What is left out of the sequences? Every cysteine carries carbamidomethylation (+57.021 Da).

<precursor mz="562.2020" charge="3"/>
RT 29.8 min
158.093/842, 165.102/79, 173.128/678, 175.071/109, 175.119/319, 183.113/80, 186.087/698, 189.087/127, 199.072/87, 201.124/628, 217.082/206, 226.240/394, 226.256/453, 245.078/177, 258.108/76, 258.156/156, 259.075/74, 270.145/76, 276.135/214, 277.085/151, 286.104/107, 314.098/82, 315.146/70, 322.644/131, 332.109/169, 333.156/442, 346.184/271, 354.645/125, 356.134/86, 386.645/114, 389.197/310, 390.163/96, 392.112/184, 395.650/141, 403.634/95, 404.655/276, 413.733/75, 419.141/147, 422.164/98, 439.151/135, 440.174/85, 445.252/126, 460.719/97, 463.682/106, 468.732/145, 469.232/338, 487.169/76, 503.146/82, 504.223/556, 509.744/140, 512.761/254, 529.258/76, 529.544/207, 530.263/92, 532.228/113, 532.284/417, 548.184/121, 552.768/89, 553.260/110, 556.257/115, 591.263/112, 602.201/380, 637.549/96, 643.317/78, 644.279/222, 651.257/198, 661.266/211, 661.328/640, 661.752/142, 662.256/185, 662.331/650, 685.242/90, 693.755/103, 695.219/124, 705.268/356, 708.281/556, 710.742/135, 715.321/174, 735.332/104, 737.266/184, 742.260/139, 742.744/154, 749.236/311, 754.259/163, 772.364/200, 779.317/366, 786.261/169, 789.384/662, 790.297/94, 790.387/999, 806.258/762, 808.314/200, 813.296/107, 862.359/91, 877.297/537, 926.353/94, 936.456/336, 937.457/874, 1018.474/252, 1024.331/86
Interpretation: ISSEDEM[Oxidation]AGM[Oxidation]DMT[Phospho]R (almost certain, 99%)
Formula: C60H102N17O31PS3
Calculated monoisotopic mass: 1683.5827 Da
Precursor error: +0.8 ppm
Explained intensity: 43%
Backbone bonds with an ion: 11 of 13
Protein: Ammonium transporter 1 member 1 (AMT1-1, P54144)
Species: Arabidopsis thaliana
Precursor neutral mass: 1683.584 Da
Peak annotations: 158.093 y1-NH3, 173.128 a2, 175.119 y1, 183.113 b2-H2O, 201.124 b2, 258.156 y2-H3PO4, 270.145 b3-H2O, 314.098 internal-SED-H2O, 332.109 internal-SED, 354.645 y6-H3PO4++, 356.134 y2, 389.197 y3-H3PO4, 390.163 y7-H3PO4++, 392.112 internal-DEM[Oxidation], 403.634 y6++, 419.141 internal-SSED, 439.151 y7++, 463.682 y8-H3PO4++, 487.169 y3, 504.223 y4-H3PO4, 529.544 p-H3PO4+++, 532.228 b5, 602.201 y4, 651.257 y5-H3PO4, 661.266 b6, 685.242 y5-CH4SO, 693.755 y12-H3PO4++, 708.281 y6-H3PO4, 710.742 y12-CH4SO++, 737.266 y13-H3PO4++, 742.260 y6-CH4SO, 742.744 y12++, 749.236 y5, 754.259 y13-CH4SO++, 779.317 y7-H3PO4, 786.261 y13++, 790.297 b7-H2O, 806.258 y6, 813.296 y7-CH4SO, 877.297 y7, 926.353 y8-H3PO4, 1024.331 y8
Probable second peptide in the scan: NAFQESVGNR, charge 2, m/z 561.27; its peaks: 186.087 b2, 333.156 b3, 346.184 y3, 445.252 y4, 532.284 y5, 661.328 y6, 789.384 y7, 936.456 y8

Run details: The sample comes from Arabidopsis thaliana. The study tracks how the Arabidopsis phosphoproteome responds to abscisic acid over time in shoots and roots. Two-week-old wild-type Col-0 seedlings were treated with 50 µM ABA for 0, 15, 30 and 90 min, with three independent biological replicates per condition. Recorded for this sample: strain: Col-0; genotype: wild type; material: root; treatment: abscisic acid (ABA); dose: 50 µM; time: 0 min; extract: phosphopeptide enrichment (HAMMOC). For digestion, trypsin was used. Peptides were fragmented with HCD and the spectra were recorded on Q Exactive.